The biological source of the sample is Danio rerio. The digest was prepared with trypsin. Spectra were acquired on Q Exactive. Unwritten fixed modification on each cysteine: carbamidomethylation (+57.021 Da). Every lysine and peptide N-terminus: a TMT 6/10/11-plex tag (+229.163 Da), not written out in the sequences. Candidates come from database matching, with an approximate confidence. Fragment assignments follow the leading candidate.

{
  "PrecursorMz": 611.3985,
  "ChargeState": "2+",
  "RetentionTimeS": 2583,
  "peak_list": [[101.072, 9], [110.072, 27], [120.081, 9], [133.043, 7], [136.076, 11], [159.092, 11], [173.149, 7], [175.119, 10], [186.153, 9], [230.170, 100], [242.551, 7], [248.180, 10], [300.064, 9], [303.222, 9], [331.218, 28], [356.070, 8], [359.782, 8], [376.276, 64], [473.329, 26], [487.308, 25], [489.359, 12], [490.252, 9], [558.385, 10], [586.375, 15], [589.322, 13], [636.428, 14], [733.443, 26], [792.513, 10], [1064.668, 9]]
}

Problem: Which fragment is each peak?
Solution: 376.276 = y1 +K | 489.359 = y2 +I | 636.428 = y3 +F | 792.513 = y5 +GV | 331.218 = b1 +T | 487.308 = b3 +VG | 586.375 = b4 +V | 733.443 = b5 +F | 303.222 = a1 | 120.081 = immonium F | 230.170 = tag ion

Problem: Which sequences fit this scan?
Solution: TVGVFIK, 98%